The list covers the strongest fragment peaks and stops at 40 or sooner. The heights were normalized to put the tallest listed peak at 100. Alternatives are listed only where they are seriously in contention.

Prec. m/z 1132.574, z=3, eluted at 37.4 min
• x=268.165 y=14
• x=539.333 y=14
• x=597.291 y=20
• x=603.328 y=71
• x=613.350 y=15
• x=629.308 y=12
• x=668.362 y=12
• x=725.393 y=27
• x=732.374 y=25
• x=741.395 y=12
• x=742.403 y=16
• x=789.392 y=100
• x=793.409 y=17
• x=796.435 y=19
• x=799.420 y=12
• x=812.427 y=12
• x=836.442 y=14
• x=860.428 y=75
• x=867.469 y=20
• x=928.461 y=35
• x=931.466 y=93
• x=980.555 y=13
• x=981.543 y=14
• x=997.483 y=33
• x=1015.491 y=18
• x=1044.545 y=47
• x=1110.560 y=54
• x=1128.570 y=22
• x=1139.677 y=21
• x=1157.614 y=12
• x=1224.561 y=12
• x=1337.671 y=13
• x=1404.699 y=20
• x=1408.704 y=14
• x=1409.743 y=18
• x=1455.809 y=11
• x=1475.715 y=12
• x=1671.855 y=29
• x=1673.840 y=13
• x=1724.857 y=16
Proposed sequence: AITVDLEGESLPAIEGEPVAC(cam)SLIAAGEPM(ox)LAR
Conf.: 0.99
Other candidates: -
Theoretical neutral mass: 3394.7000 Da
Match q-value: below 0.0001
Measured neutral mass: 3394.700 Da
Residues whose order the peaks leave open: A1-L6, P12-I14, E15-E17, P18-V19, C21-L23, P29-R33
Labelled peaks: 268.165 -> b3-H2O; 539.333 -> y5-CH4SO; 597.291 -> internal PAIEGE; 603.328 -> y5; 613.350 -> b6; 725.393 -> y7-CH4SO; 732.374 -> y6; 742.403 -> b7; 789.392 -> y7; 796.435 -> y8-CH4SO; 799.420 -> b8; 836.442 -> y16²⁺; 860.428 -> y8; 867.469 -> y9-CH4SO; 928.461 -> b9; 931.466 -> y9; 980.555 -> y10-CH4SO; 997.483 -> b10-H2O; 1015.491 -> b10; 1044.545 -> y10; 1110.560 -> b11-H2O; 1128.570 -> b11; 1404.699 -> y13; 1409.743 -> b14; 1475.715 -> y14; 1671.855 -> y16; 1724.857 -> b17

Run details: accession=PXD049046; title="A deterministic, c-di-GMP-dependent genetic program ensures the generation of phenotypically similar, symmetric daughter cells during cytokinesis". The biological source of the sample is Myxococcus xanthus. Experimental condition: material: cells; treatment: biotin 100 µM and cephalexin 35 µg/ml; time: 4 h; medium: 1% CTT liquid medium; extract: streptavidin enrichment of biotinylated proteins, on-bead tryptic digest. Digestion protease: trypsin. Mass spectrometer: Orbitrap Exploris 480. Fragmentation method: HCD.